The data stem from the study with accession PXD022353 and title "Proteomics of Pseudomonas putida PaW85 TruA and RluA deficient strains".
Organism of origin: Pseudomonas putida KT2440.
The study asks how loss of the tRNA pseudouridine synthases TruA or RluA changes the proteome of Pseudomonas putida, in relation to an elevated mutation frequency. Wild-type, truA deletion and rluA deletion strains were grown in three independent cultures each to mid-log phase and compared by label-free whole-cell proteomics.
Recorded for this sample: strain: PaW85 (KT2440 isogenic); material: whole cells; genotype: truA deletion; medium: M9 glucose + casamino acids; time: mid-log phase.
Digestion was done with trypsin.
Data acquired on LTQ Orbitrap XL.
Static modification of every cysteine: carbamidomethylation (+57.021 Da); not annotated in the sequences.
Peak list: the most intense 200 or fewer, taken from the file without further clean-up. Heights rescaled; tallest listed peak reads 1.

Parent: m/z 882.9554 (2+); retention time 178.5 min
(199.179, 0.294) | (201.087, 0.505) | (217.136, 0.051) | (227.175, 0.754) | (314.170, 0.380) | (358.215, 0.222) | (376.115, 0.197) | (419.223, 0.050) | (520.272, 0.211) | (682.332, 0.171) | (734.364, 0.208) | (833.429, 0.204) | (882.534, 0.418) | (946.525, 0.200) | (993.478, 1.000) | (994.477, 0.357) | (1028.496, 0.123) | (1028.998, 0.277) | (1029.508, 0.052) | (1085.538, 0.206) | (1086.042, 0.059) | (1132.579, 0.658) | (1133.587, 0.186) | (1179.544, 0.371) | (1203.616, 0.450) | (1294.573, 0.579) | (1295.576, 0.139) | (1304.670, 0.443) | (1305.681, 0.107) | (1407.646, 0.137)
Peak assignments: 419.223: y4 | 520.272: y5 +T | 734.364: y7 +DV | 833.429: y8 +V | 946.525: y9 +L | 1132.579: y11 +GQ(+0.98) | 1203.616: y12 +A | 1304.670: y13 +T | 201.087: b2 +AE | 314.170: b3 +L | 1133.587: y11 isotope | 1305.681: y13 isotope
Peptide: AELFTAGQ(+0.98)LVDVTGQSK
Estimated confidence: almost certain
PTMs: deamidation on Q8 | Chemical formula: C77H125N19O28 | Bond coverage: 10 of 16 | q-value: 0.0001 | Protein match: Large ribosomal subunit protein uL3 (rplC, Q88QN5)